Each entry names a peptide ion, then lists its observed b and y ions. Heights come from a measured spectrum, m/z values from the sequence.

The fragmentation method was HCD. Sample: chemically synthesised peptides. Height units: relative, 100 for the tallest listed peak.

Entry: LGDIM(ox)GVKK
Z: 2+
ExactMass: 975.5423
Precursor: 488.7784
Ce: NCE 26
mz: [147.113,171.113,275.208,286.140,346.212,374.276,399.224,403.726,431.298,432.236,546.259,578.333,603.281,702.349,806.444,830.444,863.466]
RelativeIntensity: [32,27,22,55,12,1,6,38,26,87,8,36,4,18,45,8,100]
assignment: ["y1","b2","y2","b3","y6++","y3","b4","y7++","y4","y8++","b5","y5","b6","b7","y7","b8","y8"]

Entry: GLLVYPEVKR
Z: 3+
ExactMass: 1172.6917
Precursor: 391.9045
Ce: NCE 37
mz: [171.113,175.119,284.197,303.214,314.692,396.224,402.282,531.325,628.378,791.441,890.509]
RelativeIntensity: [14,33,3,7,59,5,32,37,100,28,4]
assignment: ["b2","y1","b3","y2","y5++","y6++","y3","y4","y5","y6","y7"]

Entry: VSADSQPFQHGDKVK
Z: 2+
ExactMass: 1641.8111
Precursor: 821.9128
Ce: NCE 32
mz: [147.113,187.108,246.181,258.145,373.172,374.276,460.204,528.285,546.325,588.262,635.831,683.383,693.344,699.326,728.863,748.860,772.379,811.442,958.510,1055.563,1270.654,1397.644,1456.718]
RelativeIntensity: [12,13,14,4,10,8,9,17,11,7,14,19,11,6,20,5,25,5,7,100,14,6,7]
assignment: ["y1","b2","y2","b3","b4","y3","b5","y9++","y5","b6","y11++","y6","y12++","b13++","y13++","b14++","y14++","y7","y8","y9","y11","b13","y13"]

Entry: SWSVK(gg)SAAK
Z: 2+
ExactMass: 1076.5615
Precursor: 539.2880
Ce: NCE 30
mz: [147.113,218.150,274.119,289.187,359.216,361.151,376.219,402.732,495.772,618.357,702.357,717.425,804.457,931.463,990.537]
RelativeIntensity: [12,4,31,2,1,6,14,2,5,24,2,19,100,3,1]
assignment: ["y1","y2","b2","y3","y6++","b3","y4","y7++","y8++","y5","b5","y6","y7","b8","y8"]

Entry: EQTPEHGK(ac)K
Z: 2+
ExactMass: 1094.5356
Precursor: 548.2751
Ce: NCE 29
mz: [147.113,258.108,359.156,369.201,374.240,419.725,511.299,737.394,838.442,949.437]
RelativeIntensity: [10,31,9,42,14,29,17,100,63,9]
assignment: ["y1","b2","b3","y6++","y3","y7++","y4","y6","y7","b8"]

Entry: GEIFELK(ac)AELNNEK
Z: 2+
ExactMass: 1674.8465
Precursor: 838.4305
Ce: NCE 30
mz: [147.113,187.071,276.155,300.155,390.198,447.224,494.259,504.241,530.271,550.801,576.266,617.325,688.856,689.350,745.398,746.368,817.405,859.456,930.493,987.511,1059.536,1100.595,1172.620,1229.637,1376.706,1489.790]
RelativeIntensity: [5,23,5,47,34,10,4,31,1,9,18,35,5,11,1,45,100,6,4,74,4,54,1,42,25,2]
assignment: ["y1","b2","y2","b3","y3","b4","y8++","y4","b9++","y9++","b5","y5","y11++","b6","y12++","y6","y7","b7","b8","y8","b9","y9","b10","y10","y11","y12"]

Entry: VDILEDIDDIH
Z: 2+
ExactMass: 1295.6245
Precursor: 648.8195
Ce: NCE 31
mz: [156.077,215.103,269.161,328.187,384.188,441.271,485.230,499.215,541.772,570.313,612.299,685.340,727.326,798.424,856.368,969.452,1082.536,1197.563]
RelativeIntensity: [69,54,39,98,19,11,6,29,4,4,26,6,58,1,100,81,17,14]
assignment: ["y1","b2","y2","b3","y3","b4","y8++","y4","y9++","b5","y5","b6","y6","b7","y7","y8","y9","y10"]

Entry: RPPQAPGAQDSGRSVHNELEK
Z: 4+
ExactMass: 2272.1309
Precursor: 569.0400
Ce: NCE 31
mz: [147.113,176.111,240.140,254.161,275.658,276.155,324.185,351.214,352.696,385.196,388.214,389.239,419.218,452.243,478.246,479.272,500.246,509.757,518.282,523.925,547.945,550.310,575.283,584.807,585.959,598.962,628.323,628.974,632.325,666.668,685.837,703.350,704.384,709.682,749.866,752.884,769.384,775.421,785.384,813.895,821.414,862.422,897.940,955.484,1018.506,1255.639]
RelativeIntensity: [12,1,30,23,14,9,4,2,7,3,9,6,4,1,2,54,3,1,3,3,3,92,100,2,3,5,25,6,9,3,39,3,23,4,29,6,6,15,16,49,1,70,8,2,2,2]
assignment: ["y1","b3++","b4++","b2","b5++","y2","b6++","b3","b7++","y6++","b8++","y3","y11+++","b9++","y8++","b4","y13+++","b10++","y4","y14+++","b16+++","b5","y16+++","y10++","b17+++","y17+++","y11++","b18+++","y5","b19+++","y12++","b14++","b7","b20+++","y13++","b15++","y6","b8","y14++","y15++","b16++","y16++","y17++","y8","b10","y11"]

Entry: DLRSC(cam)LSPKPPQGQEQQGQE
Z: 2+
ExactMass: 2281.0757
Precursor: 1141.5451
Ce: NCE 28
mz: [385.219,461.199,472.251,589.258,632.282,745.366,782.899,832.398,847.420,903.380,911.449,975.479,1003.989,1027.490,1057.546,1068.019,1084.032,1128.492,1154.599,1225.544,1379.710,1450.692]
RelativeIntensity: [3,3,3,2,2,9,2,17,5,4,8,20,5,5,100,19,52,7,5,69,2,3]
assignment: ["b3","y4","b4","y5","b5","b6","b14++","b7","b15++","y8","b16++","b17++","b18++","y18++","b9","b19++","y19++","y10","b10","y11","b12","y13"]

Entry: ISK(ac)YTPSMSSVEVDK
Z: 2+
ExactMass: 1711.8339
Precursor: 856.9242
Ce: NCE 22
mz: [147.113,262.140,361.208,371.229,490.251,534.292,635.340,676.351,756.866,763.383,783.871,800.382,894.424,950.465,1037.497,1078.509,1179.556,1342.620,1352.640]
RelativeIntensity: [2,5,2,17,6,16,19,2,30,5,2,17,2,3,2,100,40,36,3]
assignment: ["y1","y2","y3","b3","y4","b4","b5","y6","y13++","y7","b14++","y14++","y8","b8","b9","y10","y11","y12","b12"]

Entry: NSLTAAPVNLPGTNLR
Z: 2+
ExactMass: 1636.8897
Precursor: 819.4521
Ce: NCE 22
mz: [175.119,202.082,315.166,402.246,416.214,487.251,540.812,558.288,560.315,576.330,657.368,662.373,718.915,754.409,770.452,868.452,884.495,981.536,983.563,1080.616,1151.653,1222.690,1323.738]
RelativeIntensity: [1,2,8,1,10,6,5,32,1,4,27,3,5,2,4,1,6,11,2,100,23,11,12]
assignment: ["y1","b2","b3","y3","b4","b5","y10++","b6","y5","y11++","y6","y13++","y14++","b8","y7","b9","y8","b10","y9","y10","y11","y12","y13"]

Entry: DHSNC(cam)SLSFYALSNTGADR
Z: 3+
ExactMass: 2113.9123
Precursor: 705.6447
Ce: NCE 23
mz: [175.119,253.093,290.146,361.183,407.661,417.209,418.204,451.177,452.728,519.252,524.711,534.259,606.243,607.794,614.199,633.295,641.761,698.304,701.231,720.327,741.820,814.315,833.411,849.365,901.347,904.448,1048.415,1067.512,1211.479,1282.516,1301.612,1395.600]
RelativeIntensity: [7,2,3,3,2,11,26,6,5,21,7,9,44,1,2,44,54,14,4,100,10,12,53,12,12,44,32,16,10,24,2,2]
assignment: ["y1","b2","y2","y3","b7++","y8++","y4","b8++","y9++","y5","b9++","y10++","b10++","y11++","b5","y6","b11++","b12++","b6","y7","b13++","b7","y8","b15++","b8","y9","b9","y10","b10","b11","y12","b12"]

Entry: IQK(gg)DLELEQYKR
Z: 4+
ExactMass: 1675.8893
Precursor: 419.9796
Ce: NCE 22
mz: [175.119,242.150,242.648,279.492,297.672,300.161,303.214,356.703,360.201,362.193,418.735,421.224,466.277,477.766,479.256,483.256,521.942,539.798,542.288,594.336,597.312,599.315,712.399,723.378,836.462,841.441,965.505]
RelativeIntensity: [3,20,7,2,4,10,2,8,9,12,90,5,6,1,66,100,74,35,2,11,26,10,3,8,3,1,1]
assignment: ["y1","b2","b3++","y6+++","y4++","b4++","y2","b5++","y8+++","y5++","y6++","b6++","y3","b7++","y10+++","y7++","y11+++","y8++","b8++","y4","y9++","b4","b5","y5","y6","b6","y7"]

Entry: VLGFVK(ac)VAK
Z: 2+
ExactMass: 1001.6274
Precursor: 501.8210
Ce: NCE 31
mz: [147.113,213.160,218.150,270.181,317.218,367.234,417.250,452.287,487.324,586.392,733.461,790.482,903.566]
RelativeIntensity: [5,18,3,8,7,1,3,2,10,11,6,100,20]
assignment: ["y1","b2","y2","b3","y3","y6++","b4","y8++","y4","y5","y6","y7","y8"]